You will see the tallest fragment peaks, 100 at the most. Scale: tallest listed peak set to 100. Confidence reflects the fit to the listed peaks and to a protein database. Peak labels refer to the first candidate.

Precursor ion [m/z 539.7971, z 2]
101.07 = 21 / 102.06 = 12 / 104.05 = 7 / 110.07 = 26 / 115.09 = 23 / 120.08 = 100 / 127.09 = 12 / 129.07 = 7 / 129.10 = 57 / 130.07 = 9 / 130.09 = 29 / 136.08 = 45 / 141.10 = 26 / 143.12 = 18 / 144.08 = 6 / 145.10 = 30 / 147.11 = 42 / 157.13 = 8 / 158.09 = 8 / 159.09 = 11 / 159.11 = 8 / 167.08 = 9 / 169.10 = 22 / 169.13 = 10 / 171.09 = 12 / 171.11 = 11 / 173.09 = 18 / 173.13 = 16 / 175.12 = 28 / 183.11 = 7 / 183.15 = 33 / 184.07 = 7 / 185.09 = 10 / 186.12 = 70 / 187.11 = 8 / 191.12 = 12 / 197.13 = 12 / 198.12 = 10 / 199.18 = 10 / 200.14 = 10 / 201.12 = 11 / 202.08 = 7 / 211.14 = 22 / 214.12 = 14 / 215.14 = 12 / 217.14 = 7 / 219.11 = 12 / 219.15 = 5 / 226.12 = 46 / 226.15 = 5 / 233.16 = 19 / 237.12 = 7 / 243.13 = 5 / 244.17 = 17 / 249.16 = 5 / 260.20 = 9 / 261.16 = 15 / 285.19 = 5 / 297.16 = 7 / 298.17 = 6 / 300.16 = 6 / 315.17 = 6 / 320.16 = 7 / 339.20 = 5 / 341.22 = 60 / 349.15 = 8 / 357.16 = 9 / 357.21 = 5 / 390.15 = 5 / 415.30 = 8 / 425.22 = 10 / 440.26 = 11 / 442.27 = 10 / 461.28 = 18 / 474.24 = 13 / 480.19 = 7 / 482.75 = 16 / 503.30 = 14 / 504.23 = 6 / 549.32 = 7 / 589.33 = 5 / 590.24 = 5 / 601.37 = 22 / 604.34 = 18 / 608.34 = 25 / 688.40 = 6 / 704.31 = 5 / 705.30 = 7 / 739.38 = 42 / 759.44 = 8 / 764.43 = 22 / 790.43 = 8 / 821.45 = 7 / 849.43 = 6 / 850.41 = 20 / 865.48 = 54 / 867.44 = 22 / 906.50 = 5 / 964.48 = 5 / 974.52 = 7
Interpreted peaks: 147.11 y1, 244.17 y2, 341.22 y3, 442.27 y4, 589.33 y5, 688.40 y6, 759.44 y7, 906.50 y8, 173.09 b2, 320.16 b3, 129.10 y1-H2O, 130.09 y1-NH3, 226.15 y2-H2O, 145.10 a2, 120.08 Imm-F
Candidate sequences:
1. TAFAVFTPPK (99%)
Modified residues: none | Chemical formula: C53H79N11O13 | Explained intensity: 25% | Protein match: Large ribosomal subunit protein bL19m (img1, Q7RYW8) | Residues: 60-69
Likely co-fragmented peptide: LPQMFSNIK (2+, m/z 539.29): 211.14 b2, 260.20 y2, 339.20 b3, 608.34 y5, 739.38 y6, 867.44 y7

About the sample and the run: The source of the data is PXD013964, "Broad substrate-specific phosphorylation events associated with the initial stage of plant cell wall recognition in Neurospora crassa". Species: Neurospora crassa. Recorded for this sample: strain: FGSC 2489; genotype: wild type; medium: Vogel's salts, pre-grown on 2% sucrose; treatment: glucomannodextrins; dose: 2 mM; time: 2 minute. Proteins were digested with trypsin. The mass spectrometer was Q Exactive.